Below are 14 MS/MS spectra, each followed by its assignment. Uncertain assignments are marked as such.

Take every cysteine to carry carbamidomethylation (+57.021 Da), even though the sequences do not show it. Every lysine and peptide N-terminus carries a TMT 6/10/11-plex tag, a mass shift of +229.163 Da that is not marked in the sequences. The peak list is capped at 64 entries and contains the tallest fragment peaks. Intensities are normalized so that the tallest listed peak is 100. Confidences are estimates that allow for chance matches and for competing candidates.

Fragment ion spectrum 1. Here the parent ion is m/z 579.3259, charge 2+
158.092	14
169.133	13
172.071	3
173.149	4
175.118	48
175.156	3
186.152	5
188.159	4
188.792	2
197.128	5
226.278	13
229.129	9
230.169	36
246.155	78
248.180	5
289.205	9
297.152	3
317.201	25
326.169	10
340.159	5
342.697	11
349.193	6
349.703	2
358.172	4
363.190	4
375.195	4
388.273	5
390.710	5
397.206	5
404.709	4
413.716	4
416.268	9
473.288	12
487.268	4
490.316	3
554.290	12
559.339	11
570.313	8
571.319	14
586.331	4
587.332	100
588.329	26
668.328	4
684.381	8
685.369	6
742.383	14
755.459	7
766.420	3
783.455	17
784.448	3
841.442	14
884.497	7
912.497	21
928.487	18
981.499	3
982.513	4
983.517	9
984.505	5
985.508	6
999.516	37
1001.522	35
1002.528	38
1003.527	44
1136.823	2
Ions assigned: 158.09 (y1-NH3); 169.13 (int(PV-CO)); 172.07 (int(GN)); 175.12 (y1); 197.13 (int(PV)); 229.13 (y2-NH3); 230.17 (intact tag); 246.16 (y2); 289.21 (a1); 317.20 (b1); 326.17 (int(PVE)); 358.17 (y3-NH3); 375.20 (y3); 388.27 (a2); 397.21 (int(PVEA)); 416.27 (b2); 473.29 (b3); 554.29 (y5-NH3); 559.34 (a4); 570.31 (precursor-H2O^2); 571.32 (y5); 587.33 (b4); 668.33 (y6-NH3); 684.38 (b5); 685.37 (y6); 742.38 (y7); 755.46 (a6); 766.42 (b6-NH3); 783.46 (b6); 841.44 (y8); 884.50 (a7); 912.50 (b7)
First choice: SVGNPVEAR
Confidence: 99%
Other possibilities: none in contention
Modified residues: only the fixed ones; Formula: C46[13C]4H85N14[15N]O16; Theoretical neutral mass: 1156.6403 Da; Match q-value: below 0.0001

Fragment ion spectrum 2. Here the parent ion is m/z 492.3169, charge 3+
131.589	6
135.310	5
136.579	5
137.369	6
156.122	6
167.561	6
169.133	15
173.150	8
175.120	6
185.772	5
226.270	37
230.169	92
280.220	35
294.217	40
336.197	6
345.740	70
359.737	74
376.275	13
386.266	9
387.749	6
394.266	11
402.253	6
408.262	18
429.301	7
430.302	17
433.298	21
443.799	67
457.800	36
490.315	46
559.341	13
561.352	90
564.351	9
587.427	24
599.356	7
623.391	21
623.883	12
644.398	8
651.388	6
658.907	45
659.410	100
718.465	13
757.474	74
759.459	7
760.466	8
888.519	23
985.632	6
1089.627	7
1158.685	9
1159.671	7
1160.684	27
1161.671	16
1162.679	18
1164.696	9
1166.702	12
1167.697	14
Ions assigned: 230.17 (intact tag); 294.22 (b1^2); 359.74 (b2^2); 376.28 (y1); 408.26 (b3^2); 433.30 (y2); 457.80 (b4^2); 490.32 (y3); 561.35 (y4); 587.43 (b1); 718.47 (b2); 757.47 (y6); 888.52 (y7); 985.63 (b5)
First choice: KMPVAGGK
Confidence: 99%
Other possibilities: none in contention
Modified residues: only the fixed ones; Formula: C58[13C]12H122N13[15N]3O15S; Theoretical neutral mass: 1473.9310 Da; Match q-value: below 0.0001

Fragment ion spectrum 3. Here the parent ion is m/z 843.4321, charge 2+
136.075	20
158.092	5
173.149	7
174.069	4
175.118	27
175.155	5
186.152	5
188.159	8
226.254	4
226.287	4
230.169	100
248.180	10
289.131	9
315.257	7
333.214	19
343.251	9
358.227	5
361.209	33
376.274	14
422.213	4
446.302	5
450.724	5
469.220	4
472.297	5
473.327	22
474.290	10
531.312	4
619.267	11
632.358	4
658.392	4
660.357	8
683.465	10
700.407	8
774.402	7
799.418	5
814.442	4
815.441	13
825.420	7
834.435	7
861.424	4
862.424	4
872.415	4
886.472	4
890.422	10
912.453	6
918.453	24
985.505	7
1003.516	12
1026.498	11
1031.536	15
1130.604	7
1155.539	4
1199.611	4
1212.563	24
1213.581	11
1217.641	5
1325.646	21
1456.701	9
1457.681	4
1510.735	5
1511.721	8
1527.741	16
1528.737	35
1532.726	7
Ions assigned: 136.08 (immonium Y); 158.09 (y1-NH3); 175.12 (y1); 230.17 (intact tag); 289.13 (y2-NH3); 333.21 (a1); 361.21 (b1); 446.30 (a2); 469.22 (y3); 474.29 (b2); 531.31 (b3); 632.36 (a4); 660.36 (b4); 774.40 (b5); 825.42 (y7); 861.42 (b6); 862.42 (b6 M+1); 912.45 (y8); 918.45 (b7); 1026.50 (y9); 1031.54 (b8); 1130.60 (b9); 1155.54 (y10); 1199.61 (b10-H2O); 1212.56 (y11); 1217.64 (b10); 1325.65 (y12); 1511.72 (b12)
First choice: MIGENSGLVSYMR
Confidence: 99%
Other possibilities: none in contention
Modified residues: only the fixed ones; Formula: C69[13C]4H121N18[15N]O22S2; Theoretical neutral mass: 1684.8480 Da; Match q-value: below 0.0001

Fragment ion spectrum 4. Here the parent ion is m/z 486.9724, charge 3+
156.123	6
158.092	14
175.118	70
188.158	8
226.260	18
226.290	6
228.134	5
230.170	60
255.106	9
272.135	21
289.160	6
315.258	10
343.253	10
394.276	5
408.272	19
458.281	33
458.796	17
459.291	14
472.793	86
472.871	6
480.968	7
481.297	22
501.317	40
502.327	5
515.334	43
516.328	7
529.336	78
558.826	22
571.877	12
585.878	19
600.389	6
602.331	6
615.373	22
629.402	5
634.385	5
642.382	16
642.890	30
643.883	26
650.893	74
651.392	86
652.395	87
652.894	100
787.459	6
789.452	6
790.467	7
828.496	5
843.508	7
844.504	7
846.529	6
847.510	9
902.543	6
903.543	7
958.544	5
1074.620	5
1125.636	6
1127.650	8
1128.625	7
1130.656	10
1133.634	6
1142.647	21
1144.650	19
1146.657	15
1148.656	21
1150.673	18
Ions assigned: 158.09 (y1-NH3); 175.12 (y1); 230.17 (intact tag); 272.14 (y2-NH3); 289.16 (y2); 315.26 (a1); 343.25 (b1); 408.27 (b3^2); 458.28 (b2); 472.79 (b4^2); 480.97 (precursor-H2O^3); 481.30 (precursor-NH3^3); 501.32 (y6^2); 515.33 (y4); 529.34 (b5^2); 558.83 (y7^2); 585.88 (b6^2); 600.39 (int(KEL)); 602.33 (int(DKE)); 634.39 (b7-NH3^2); 642.89 (b7^2)
First choice: IDKELINR
Confidence: 99%
Other possibilities: none in contention
Modified residues: only the fixed ones; Formula: C59[13C]8H117N15[15N]2O18; Theoretical neutral mass: 1457.8972 Da; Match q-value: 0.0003

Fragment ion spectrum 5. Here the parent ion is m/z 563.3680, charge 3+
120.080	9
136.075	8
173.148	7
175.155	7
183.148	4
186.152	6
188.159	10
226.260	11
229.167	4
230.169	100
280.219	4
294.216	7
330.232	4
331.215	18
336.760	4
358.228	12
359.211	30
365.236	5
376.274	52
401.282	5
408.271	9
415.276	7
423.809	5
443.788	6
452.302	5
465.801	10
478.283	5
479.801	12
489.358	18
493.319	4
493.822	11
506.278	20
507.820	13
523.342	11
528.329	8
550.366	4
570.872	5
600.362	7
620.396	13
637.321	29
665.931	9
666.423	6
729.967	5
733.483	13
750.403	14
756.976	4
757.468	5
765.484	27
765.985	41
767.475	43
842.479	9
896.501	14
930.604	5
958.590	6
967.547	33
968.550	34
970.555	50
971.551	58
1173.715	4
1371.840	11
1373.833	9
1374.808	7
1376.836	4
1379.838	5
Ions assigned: 230.17 (intact tag); 330.23 (a1); 358.23 (b1); 376.27 (y1); 423.81 (y3^2); 600.36 (b3); 665.93 (y7^2); 842.48 (b5)
First choice: QLELEIKK
Confidence: 40%
Other possibilities: LQELEKIK 20%; EKEILQIK 5%; another sequence or form 35%

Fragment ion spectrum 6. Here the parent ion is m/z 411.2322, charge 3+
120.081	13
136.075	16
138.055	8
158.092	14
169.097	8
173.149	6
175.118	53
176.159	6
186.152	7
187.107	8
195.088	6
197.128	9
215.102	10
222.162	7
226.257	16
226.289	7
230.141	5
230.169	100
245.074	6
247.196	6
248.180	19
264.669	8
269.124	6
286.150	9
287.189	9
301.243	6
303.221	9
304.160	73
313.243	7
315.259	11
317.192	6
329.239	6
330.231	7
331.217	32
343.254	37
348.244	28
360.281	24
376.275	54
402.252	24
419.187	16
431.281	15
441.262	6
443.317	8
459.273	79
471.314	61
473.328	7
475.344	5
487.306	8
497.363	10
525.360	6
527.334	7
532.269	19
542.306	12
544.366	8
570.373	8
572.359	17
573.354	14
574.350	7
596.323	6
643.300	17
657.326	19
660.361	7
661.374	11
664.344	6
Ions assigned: 158.09 (y1-NH3); 175.12 (y1); 230.17 (intact tag); 286.15 (y2-H2O); 303.22 (a1); 304.16 (y2); 331.22 (b1); 419.19 (y3); 431.28 (a2); 441.26 (b2-H2O); 459.27 (b2); 532.27 (y4); 544.37 (a3); 572.36 (b3); 643.30 (y5-NH3)
First choice: TQLQLDER
Confidence: 99%
Other possibilities: none in contention
Modified residues: only the fixed ones; Formula: C49[13C]4H91N14[15N]O18; Theoretical neutral mass: 1230.6771 Da; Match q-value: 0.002

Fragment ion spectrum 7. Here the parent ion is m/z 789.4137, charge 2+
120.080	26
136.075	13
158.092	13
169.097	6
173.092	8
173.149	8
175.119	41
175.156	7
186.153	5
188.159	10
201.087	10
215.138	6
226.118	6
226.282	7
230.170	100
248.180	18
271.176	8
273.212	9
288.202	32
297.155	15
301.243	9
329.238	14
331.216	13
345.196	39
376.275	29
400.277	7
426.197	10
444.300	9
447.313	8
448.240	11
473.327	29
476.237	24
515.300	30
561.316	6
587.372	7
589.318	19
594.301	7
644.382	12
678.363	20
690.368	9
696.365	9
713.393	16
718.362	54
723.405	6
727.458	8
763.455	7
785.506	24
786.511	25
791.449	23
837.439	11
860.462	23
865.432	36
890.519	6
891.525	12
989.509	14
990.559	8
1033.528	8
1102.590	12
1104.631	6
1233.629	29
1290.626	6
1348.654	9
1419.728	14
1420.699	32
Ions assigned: 120.08 (immonium F); 158.09 (y1-NH3); 169.10 (int(PA)); 175.12 (y1); 230.17 (intact tag); 271.18 (y2-NH3); 288.20 (y2); 297.16 (int(PAQ)); 345.20 (b1); 426.20 (int(PAQE)); 448.24 (a2); 476.24 (b2); 589.32 (b3); 690.37 (a4); 696.37 (y6-NH3); 713.39 (y6); 718.36 (b4); 837.44 (a5); 860.46 (y7); 865.43 (b5); 989.51 (y8); 1033.53 (b7); 1102.59 (y9); 1233.63 (y10); 1290.63 (b9)
First choice: DMLEFPAQELR
Confidence: 99%
Other possibilities: none in contention
Modified residues: only the fixed ones; Formula: C67[13C]4H113N16[15N]O21S; Theoretical neutral mass: 1576.8122 Da; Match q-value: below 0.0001

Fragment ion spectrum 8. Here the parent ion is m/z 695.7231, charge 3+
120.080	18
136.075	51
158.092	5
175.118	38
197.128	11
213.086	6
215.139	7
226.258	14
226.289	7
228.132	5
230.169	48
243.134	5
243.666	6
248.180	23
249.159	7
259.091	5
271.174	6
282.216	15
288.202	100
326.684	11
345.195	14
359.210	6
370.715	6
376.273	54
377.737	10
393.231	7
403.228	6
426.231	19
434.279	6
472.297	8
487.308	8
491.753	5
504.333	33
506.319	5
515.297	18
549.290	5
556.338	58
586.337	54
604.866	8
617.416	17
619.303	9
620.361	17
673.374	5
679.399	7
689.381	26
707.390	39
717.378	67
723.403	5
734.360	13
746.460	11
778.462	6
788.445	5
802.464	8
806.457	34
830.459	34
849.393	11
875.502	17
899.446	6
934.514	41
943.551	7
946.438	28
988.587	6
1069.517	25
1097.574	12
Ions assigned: 136.08 (immonium Y); 230.17 (intact tag); 376.27 (y1); 393.23 (b1); 487.31 (y2-NH3); 504.33 (y2); 506.32 (b2); 617.42 (y3); 620.36 (b3); 679.40 (a4); 689.38 (b4-H2O); 707.39 (b4); 746.46 (y4); 778.46 (a5); 788.45 (b5-H2O); 806.46 (b5); 875.50 (y5); 934.51 (b6); 988.59 (y6); 1097.57 (b7)
First choice: YLNSVQYIEELQK
Confidence: 99%
Other possibilities: none in contention
Modified residues: only the fixed ones; Formula: C90[13C]8H155N19[15N]2O28; Theoretical neutral mass: 2084.1560 Da; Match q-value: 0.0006

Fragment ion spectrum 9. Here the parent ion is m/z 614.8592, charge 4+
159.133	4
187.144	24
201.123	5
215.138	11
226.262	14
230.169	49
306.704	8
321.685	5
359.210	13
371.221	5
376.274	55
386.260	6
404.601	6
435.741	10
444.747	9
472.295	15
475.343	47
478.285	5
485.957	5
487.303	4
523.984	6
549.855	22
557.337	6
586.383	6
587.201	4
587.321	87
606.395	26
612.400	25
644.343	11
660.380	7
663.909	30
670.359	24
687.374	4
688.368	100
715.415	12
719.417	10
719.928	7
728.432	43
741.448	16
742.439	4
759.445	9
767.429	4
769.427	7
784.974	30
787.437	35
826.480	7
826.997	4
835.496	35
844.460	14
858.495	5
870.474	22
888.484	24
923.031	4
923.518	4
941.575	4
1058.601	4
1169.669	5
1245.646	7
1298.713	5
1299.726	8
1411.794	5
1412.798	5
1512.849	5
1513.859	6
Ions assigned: 187.14 (int(TL-CO)); 201.12 (int(TV)); 215.14 (int(TL)); 230.17 (intact tag); 306.70 (y3^2); 359.21 (b1); 371.22 (y4^2); 376.27 (y1); 404.60 (y6^3); 472.30 (b2); 475.34 (y2); 485.96 (y8^3); 487.30 (int(KE)); 549.86 (y5^2); 557.34 (y10^3); 587.32 (b3); 606.40 (y6^2); 612.40 (y3); 663.91 (y7^2); 670.36 (b4-H2O); 688.37 (b4); 715.42 (int(EDIK)); 719.42 (y8-H2O^2); 728.43 (y8^2); 741.45 (y4); 759.45 (a5); 769.43 (b5-H2O); 784.97 (y9^2); 787.44 (b5); 826.48 (y10-H2O^2); 835.50 (y10^2); 858.50 (b11^2); 870.47 (b6-H2O); 888.48 (b6); 1245.65 (b9)
First choice: ELDTVTLEDIKEHVK
Confidence: 99%
Other possibilities: none in contention
Modified residues: only the fixed ones; Formula: C101[13C]12H189N22[15N]3O34; Theoretical neutral mass: 2455.4142 Da; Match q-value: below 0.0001

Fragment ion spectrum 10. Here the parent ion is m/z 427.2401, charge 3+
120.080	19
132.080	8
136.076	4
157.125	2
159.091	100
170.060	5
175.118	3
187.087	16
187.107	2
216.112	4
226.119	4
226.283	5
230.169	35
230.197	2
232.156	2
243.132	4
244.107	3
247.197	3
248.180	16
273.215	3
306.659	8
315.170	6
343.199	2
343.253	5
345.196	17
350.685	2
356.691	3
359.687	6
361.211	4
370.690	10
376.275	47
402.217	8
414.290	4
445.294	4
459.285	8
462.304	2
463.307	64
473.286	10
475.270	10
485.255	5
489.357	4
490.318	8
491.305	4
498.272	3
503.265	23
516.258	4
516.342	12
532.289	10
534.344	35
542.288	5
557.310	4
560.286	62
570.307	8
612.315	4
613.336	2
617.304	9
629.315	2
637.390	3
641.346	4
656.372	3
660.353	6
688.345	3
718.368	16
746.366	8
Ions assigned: 159.09 (immonium W); 216.11 (int(GW-CO)); 230.17 (intact tag); 232.16 (y2^2); 244.11 (int(GW)); 345.20 (b1); 376.28 (y1); 402.22 (b2); 445.29 (y2-H2O); 463.31 (y2); 475.27 (a3); 485.26 (b3-H2O); 503.27 (b3); 532.29 (a4); 534.34 (y3); 560.29 (b4); 718.37 (a5); 746.37 (b5)
First choice: DGTGWASK
Confidence: 99%
Other possibilities: none in contention
Modified residues: only the fixed ones; Formula: C51[13C]8H92N12[15N]2O17; Theoretical neutral mass: 1278.6974 Da; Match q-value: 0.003

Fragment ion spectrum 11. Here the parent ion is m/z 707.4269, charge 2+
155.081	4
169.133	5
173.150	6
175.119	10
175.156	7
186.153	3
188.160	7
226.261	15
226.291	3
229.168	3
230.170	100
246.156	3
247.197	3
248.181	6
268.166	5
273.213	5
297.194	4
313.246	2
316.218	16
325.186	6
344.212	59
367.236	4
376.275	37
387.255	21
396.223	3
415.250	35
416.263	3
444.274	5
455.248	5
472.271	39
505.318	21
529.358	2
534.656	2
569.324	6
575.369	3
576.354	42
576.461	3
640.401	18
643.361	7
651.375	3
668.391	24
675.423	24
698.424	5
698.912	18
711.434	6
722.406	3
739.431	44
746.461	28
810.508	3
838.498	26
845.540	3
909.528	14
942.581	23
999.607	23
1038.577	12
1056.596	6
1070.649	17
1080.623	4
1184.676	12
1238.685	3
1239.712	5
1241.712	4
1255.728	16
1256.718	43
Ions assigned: 155.08 (int(GP)); 230.17 (intact tag); 268.17 (int(PVA)); 316.22 (a1); 325.19 (int(AGPV)); 344.21 (b1); 367.24 (int(PVAV)); 376.28 (y1); 387.26 (a2); 415.25 (b2); 444.27 (a3); 455.25 (b3-NH3); 472.27 (b3); 505.32 (y2); 569.32 (b4); 576.35 (y3); 640.40 (a5); 668.39 (b5); 675.42 (y4); 698.42 (precursor-H2O^2); 698.91 (precursor-NH3^2); 711.43 (a6); 722.41 (b6-NH3); 739.43 (b6); 746.46 (y5); 810.51 (a7); 838.50 (b7); 909.53 (b8); 942.58 (y7); 999.61 (y8); 1038.58 (b9); 1070.65 (y9)
First choice: NAGPVAVAEK
Confidence: 99%
Other possibilities: none in contention
Modified residues: only the fixed ones; Formula: C57[13C]8H110N14[15N]2O18; Theoretical neutral mass: 1412.8393 Da; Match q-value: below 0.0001

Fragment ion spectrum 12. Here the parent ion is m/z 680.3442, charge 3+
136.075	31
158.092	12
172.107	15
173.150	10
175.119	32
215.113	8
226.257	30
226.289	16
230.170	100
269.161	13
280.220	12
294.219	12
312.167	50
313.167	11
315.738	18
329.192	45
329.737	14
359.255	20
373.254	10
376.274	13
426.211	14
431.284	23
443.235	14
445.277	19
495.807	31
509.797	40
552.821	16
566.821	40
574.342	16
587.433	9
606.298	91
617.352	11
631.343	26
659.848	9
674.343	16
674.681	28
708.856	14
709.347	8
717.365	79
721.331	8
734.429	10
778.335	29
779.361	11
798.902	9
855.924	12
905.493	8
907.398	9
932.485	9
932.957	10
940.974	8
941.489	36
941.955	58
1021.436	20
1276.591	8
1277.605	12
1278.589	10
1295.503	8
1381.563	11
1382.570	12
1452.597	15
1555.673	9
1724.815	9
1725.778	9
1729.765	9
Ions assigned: 136.08 (immonium Y); 158.09 (y1-NH3); 175.12 (y1); 215.11 (y2-NH3); 230.17 (intact tag); 294.22 (b1^2); 312.17 (y3-NH3); 329.19 (y3); 329.74 (b2^2); 373.25 (b3^2); 426.21 (y4-NH3); 443.24 (y4); 445.28 (b5^2); 509.80 (b6^2); 566.82 (b7^2); 587.43 (b1); 606.30 (y5); 631.34 (b8^2); 659.85 (b9^2); 674.34 (precursor-H2O^3); 674.68 (precursor-NH3^3); 708.86 (b10-NH3^2); 717.37 (b10^2); 721.33 (y6); 778.34 (y7); 798.90 (b11^2); 855.92 (b12^2); 907.40 (y8); 932.96 (b14^2); 1021.44 (y9); 1381.56 (y13); 1382.57 (y13 M+1); 1452.60 (y14)
First choice: KASGSENEGDYNPGR
Confidence: 99%
Other possibilities: none in contention
Modified residues: only the fixed ones; Formula: C79[13C]8H137N23[15N]2O31; Theoretical neutral mass: 2038.0121 Da; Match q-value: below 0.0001

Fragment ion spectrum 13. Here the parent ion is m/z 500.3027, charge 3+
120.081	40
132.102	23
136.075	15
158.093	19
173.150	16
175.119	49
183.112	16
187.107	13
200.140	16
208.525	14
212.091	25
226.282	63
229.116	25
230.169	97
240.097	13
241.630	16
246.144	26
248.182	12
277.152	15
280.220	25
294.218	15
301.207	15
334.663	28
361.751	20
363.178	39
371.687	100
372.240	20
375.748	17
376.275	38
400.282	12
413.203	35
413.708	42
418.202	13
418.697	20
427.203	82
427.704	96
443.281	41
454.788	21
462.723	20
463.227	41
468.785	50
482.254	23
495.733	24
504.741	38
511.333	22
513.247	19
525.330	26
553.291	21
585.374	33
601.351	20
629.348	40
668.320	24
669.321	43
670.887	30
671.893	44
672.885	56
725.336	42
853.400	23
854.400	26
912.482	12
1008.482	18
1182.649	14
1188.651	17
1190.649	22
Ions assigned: 120.08 (immonium F); 136.08 (immonium Y); 158.09 (y1-NH3); 175.12 (y1); 230.17 (intact tag); 294.22 (b1^2); 375.75 (b2^2); 468.79 (b3^2); 525.33 (b4^2); 912.48 (y6)
First choice: KYWLQFR
Confidence: 90%
Other possibilities: none in contention
Modified residues: only the fixed ones; Formula: C68[13C]8H113N15[15N]2O14; Theoretical neutral mass: 1497.8862 Da; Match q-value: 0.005

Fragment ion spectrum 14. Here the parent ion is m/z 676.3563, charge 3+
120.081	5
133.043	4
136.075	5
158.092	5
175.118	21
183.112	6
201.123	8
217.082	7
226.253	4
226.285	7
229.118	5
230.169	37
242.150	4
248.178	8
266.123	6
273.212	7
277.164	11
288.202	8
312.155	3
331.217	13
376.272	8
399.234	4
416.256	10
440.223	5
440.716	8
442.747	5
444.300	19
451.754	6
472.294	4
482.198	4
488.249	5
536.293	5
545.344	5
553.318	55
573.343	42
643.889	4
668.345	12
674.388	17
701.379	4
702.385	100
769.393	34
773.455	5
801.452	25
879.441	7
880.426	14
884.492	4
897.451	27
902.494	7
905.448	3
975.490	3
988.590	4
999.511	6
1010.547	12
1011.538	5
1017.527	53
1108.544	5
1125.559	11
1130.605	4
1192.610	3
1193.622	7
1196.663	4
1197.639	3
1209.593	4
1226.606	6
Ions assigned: 158.09 (y1-NH3); 175.12 (y1); 183.11 (int(VT-H2O)); 201.12 (int(VT)); 217.08 (int(TD)); 229.12 (int(EV)); 230.17 (intact tag); 242.15 (int(LQ)); 266.12 (int(HQ)); 277.16 (y4^2); 288.20 (y2); 331.22 (b1); 399.23 (y3-NH3); 416.26 (y3); 440.22 (y7-H2O^2); 440.72 (y7-NH3^2); 444.30 (b2); 482.20 (int(QTDH)); 536.29 (y4-NH3); 545.34 (a3); 553.32 (y4); 573.34 (b3); 668.35 (y5); 674.39 (a4); 702.39 (b4); 769.39 (y6); 773.46 (a5); 801.45 (b5); 879.44 (y7-H2O); 880.43 (y7-NH3); 884.49 (b6-H2O); 897.45 (y7); 902.49 (b6); 999.51 (b7-H2O); 1017.53 (b7); 1108.54 (y9-NH3); 1125.56 (y9); 1130.61 (b8); 1226.61 (y10)
First choice: TIEEVTDLQTDHQLR
Confidence: 99%
Other possibilities: none in contention
Modified residues: only the fixed ones; Formula: C83[13C]4H144N23[15N]O31; Theoretical neutral mass: 2026.0534 Da; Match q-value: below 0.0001

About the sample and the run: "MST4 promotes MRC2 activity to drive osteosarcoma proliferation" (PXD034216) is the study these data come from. The biological material was derived from Homo sapiens. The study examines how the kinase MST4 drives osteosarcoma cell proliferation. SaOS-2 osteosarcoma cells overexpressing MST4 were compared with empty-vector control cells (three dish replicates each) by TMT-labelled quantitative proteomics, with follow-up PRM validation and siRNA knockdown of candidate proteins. Experimental condition: strain: SaOS-2; material: osteosarcoma cells; tmt mix: MST4 overexpression and empty vector control, three replicates each. The proteins underwent trypsin digestion. The measurements used Orbitrap Fusion as the mass spectrometer and HCD for fragmentation.